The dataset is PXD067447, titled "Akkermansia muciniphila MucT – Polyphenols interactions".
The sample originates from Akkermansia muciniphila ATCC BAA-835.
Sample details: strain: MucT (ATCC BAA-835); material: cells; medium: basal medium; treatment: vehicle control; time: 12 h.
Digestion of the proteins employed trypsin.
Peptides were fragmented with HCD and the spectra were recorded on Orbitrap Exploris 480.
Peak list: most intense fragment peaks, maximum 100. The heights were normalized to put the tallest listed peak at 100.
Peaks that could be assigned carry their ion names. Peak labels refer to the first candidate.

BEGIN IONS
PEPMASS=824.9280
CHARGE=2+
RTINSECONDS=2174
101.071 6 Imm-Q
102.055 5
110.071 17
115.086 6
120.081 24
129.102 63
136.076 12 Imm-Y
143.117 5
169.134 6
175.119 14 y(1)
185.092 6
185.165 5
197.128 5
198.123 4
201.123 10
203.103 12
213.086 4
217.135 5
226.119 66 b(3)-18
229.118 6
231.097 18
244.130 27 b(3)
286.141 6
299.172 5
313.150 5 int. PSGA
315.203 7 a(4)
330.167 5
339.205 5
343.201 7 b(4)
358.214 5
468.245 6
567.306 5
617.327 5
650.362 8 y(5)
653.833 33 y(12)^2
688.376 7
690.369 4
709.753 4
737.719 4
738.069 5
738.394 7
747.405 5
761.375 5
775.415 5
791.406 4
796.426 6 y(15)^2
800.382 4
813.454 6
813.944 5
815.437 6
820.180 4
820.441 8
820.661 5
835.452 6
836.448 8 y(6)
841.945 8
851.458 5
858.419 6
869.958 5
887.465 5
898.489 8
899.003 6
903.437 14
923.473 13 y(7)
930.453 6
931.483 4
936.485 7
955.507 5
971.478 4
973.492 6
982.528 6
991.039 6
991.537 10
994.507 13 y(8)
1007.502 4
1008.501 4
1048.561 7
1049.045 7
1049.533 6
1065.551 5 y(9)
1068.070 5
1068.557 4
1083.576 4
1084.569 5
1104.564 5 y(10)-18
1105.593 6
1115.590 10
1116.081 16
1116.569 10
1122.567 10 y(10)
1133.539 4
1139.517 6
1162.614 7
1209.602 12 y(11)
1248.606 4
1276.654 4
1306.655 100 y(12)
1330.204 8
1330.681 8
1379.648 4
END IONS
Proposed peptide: GSVVPSGAASWYQALR - 0.99
Modified residues: none
Precursor error: +2.8 ppm
Bonds covered: 11 of 15
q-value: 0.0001
Organism: Akkermansia muciniphila
Neutral mass: 1647.841 Da